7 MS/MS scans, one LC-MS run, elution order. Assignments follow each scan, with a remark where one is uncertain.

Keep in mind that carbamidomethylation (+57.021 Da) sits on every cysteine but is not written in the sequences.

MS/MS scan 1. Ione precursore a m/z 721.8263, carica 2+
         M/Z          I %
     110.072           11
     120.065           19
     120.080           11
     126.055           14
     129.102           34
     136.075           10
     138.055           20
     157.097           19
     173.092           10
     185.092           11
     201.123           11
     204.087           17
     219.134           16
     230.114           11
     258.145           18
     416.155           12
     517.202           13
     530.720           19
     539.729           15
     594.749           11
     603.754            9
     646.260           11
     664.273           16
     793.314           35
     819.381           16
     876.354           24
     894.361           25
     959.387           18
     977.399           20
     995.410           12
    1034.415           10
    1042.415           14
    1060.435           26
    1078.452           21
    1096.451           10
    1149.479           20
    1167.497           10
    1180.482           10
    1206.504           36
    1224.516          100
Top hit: YDHTFETTTAGVT
How sure: 99%
Formula: C63H91N15O24
Mass error: +1.3 ppm
Ion assignments: 110.072 imm(H), 120.065 y_1, 120.080 imm(F), 129.102 internal-GV-28, 136.075 imm(Y), 157.097 internal-GV, 173.092 internal-TA, 201.123 y_2-18, 219.134 y_2, 230.114 internal-TAG, 258.145 y_3-18, 416.155 b_3, 517.202 b_4, 539.729 b_9-18^2+, 603.754 b_11-18^2+, 646.260 b_5-18, 664.273 b_5, 793.314 b_6, 876.354 b_7-18, 894.361 b_7, 977.399 b_8-18, 995.410 b_8, 1078.452 b_9-18, 1096.451 b_9, 1149.479 b_10-18, 1167.497 b_10, 1206.504 b_11-18, 1224.516 b_11

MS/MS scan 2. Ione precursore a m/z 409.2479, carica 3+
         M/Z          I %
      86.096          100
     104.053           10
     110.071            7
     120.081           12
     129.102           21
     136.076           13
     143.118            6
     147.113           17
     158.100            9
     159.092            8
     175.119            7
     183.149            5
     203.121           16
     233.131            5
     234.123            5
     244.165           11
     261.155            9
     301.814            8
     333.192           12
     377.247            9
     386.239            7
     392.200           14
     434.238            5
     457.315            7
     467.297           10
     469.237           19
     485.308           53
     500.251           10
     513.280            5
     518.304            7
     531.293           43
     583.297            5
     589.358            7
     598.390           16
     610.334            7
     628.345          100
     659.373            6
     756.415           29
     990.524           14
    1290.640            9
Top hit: KTVGVLPPTWK
How sure: 99%
Formula: C59H96N14O14
Mass error: -1.0 ppm
Ion assignments: 86.096 imm(L/I), 129.102 y_1-18, 147.113 y_1, 159.092 imm(W), 333.192 y_2, 386.239 b_4, 434.238 y_3, 457.315 a_5, 467.297 b_5-18, 485.308 b_5, 513.280 y_4-18, 531.293 y_4, 598.390 b_6, 610.334 y_5-18, 628.345 y_5

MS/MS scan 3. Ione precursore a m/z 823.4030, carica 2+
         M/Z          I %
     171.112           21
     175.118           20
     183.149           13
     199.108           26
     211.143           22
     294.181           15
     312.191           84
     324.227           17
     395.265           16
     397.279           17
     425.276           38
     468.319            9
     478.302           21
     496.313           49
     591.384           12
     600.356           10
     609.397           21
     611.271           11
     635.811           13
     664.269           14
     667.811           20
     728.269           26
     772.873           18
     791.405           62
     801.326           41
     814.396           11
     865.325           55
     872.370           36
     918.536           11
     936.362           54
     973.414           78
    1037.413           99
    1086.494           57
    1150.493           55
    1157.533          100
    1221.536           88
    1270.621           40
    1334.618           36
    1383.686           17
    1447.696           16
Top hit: TPIIALTAHAM[Dioxidation]M[Oxidation]GDR
How sure: 85%
Formula: C68H116N20O23S2
Mass error: -3.0 ppm
Ion assignments: 171.112 a_2, 175.118 y_1, 183.149 internal-PI-28, 199.108 b_2, 211.143 internal-PI, 294.181 b_3-18, 312.191 b_3, 324.227 internal-PII, 395.265 internal-PIIA, 397.279 a_4, 425.276 b_4, 468.319 a_5, 478.302 b_5-18, 496.313 b_5, 591.384 b_6-18, 609.397 b_6, 611.271 y_11^2+, 635.811 y_12-64^2+, 664.269 y_6-64, 667.811 y_12^2+, 728.269 y_6, 772.873 y_14^2+, 791.405 prec-64^2+, 801.326 y_7-64, 814.396 prec-18^2+, 865.325 y_7, 872.370 y_8-64, 918.536 b_9, 936.362 y_8, 973.414 y_9-64, 1037.413 y_9, 1086.494 y_10-64, 1150.493 y_10, 1157.533 y_11-64, 1221.536 y_11, 1270.621 y_12-64, 1334.618 y_12, 1447.696 y_13

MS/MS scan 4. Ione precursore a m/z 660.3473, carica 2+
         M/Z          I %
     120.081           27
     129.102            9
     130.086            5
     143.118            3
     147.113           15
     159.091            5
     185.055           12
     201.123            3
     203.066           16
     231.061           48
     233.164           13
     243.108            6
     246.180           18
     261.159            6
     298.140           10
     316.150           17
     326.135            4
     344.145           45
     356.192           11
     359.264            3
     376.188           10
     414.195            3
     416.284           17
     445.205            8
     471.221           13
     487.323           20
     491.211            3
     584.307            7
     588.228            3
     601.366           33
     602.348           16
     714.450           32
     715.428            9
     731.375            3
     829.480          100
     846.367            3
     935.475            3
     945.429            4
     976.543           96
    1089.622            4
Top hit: DDLFN[Deamidated]INAGIVK
How sure: 75%
Not ruled out: DDLFNIN[Deamidated]AGIVK, probability 20%
The doubt is over which residue is modified.
Ion assignments, assuming the first: 120.081 imm(F), 129.102 y_1-18, 130.086 y_1-17, 147.113 y_1, 203.066 a_2, 231.061 b_2, 233.164 internal-LF-28, 243.108 internal-NAG, 246.180 y_2, 261.159 internal-LF, 316.150 a_3, 326.135 b_3-18, 344.145 b_3, 356.192 internal-INAG, 359.264 y_3, 376.188 internal-DLF, 414.195 internal-N[Deamidated]INA, 416.284 y_4, 487.323 y_5, 491.211 b_4, 588.228 b_5-18, 601.366 y_6, 714.450 y_7, 829.480 y_8, 976.543 y_9, 1089.622 y_10

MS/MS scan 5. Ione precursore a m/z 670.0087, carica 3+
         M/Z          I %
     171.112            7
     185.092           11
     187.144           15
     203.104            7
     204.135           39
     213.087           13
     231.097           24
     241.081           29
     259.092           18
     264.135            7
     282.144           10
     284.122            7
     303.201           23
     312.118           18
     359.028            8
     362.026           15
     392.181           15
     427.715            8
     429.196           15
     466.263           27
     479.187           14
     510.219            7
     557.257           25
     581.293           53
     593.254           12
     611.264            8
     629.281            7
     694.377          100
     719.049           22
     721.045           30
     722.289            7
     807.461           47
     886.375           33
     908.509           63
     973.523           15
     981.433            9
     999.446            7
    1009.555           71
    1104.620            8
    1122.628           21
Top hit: EEAPTTEQLTTILDYVGK
How sure: 99%
Formula: C88H142N20O33
Mass error: -0.3 ppm
Ion assignments: 185.092 internal-TT-18, 203.104 internal-TT, 204.135 y_2, 231.097 a_2, 241.081 b_2-18, 259.092 b_2, 282.144 y_5-18^2+, 303.201 y_3, 312.118 b_3-18, 392.181 internal-LDY, 429.196 internal-PTTE, 466.263 y_4, 510.219 b_5-18, 557.257 internal-PTTEQ, 581.293 y_5, 611.264 b_6-18, 629.281 b_6, 694.377 y_6, 807.461 y_7, 886.375 b_8, 908.509 y_8, 1009.555 y_9, 1104.620 y_10-18, 1122.628 y_10

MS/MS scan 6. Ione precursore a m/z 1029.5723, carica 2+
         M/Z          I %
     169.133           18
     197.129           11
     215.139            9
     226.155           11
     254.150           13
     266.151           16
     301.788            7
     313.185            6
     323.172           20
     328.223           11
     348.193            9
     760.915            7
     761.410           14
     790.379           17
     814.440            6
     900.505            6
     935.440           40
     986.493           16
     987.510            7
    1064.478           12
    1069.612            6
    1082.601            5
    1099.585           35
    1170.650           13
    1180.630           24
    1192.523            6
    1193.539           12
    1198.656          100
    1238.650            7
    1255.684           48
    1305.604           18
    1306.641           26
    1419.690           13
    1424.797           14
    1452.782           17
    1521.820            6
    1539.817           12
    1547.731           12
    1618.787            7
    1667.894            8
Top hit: EAGFQTRPVLVGPVSFLALG
How sure: 90%
Formula: C96H152N24O26
Mass error: -0.4 ppm
Ion assignments: 169.133 internal-PV-28, 197.129 internal-PV, 254.150 internal-VGP, 348.193 internal-SFL, 760.915 b_15-18^2+, 761.410 b_15-17^2+, 790.379 b_7, 986.493 b_9, 1099.585 b_10, 1180.630 b_11-18, 1198.656 b_11, 1238.650 b_12-17, 1255.684 b_12, 1521.820 b_15-17, 1667.894 b_16-18

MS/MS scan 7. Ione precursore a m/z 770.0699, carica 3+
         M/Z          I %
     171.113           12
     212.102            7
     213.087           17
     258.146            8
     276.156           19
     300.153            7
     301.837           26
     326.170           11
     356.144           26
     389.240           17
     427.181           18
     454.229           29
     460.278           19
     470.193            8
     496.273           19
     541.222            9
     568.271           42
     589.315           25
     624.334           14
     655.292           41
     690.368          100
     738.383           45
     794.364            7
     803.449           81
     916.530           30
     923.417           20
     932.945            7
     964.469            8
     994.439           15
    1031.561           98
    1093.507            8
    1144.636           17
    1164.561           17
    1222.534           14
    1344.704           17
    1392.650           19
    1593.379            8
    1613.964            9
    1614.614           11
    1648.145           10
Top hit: VAPDIQNPEEALDLITEAIEK
How sure: 99%
Formula: C101H166N24O37
Mass error: +1.4 ppm
Ion assignments: 171.113 b_2, 212.102 internal-NP, 213.087 internal-PD, 258.146 y_2-18, 276.156 y_2, 300.153 internal-ALD, 326.170 internal-PDI, 356.144 internal-PEE, 389.240 y_3, 427.181 internal-PEEA, 454.229 internal-PDIQ, 460.278 y_4, 496.273 b_5, 568.271 internal-PDIQN, 589.315 y_5, 624.334 b_6, 655.292 internal-PEEALD, 690.368 y_6, 738.383 b_7, 803.449 y_7, 916.530 y_8, 964.469 b_9, 1031.561 y_9, 1093.507 b_10, 1144.636 y_10, 1164.561 b_11, 1344.704 y_12, 1392.650 b_13

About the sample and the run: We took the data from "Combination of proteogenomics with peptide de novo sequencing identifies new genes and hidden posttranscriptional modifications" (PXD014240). The sample is from Sordaria macrospora. Experimental condition: strain: R19027 (wild type); genotype: wild type; genome: PRJNA391581; material: mycelium; time: 7 days; medium: BMM liquid medium; method: trypsin digestion, pH 8. Digested with trypsin.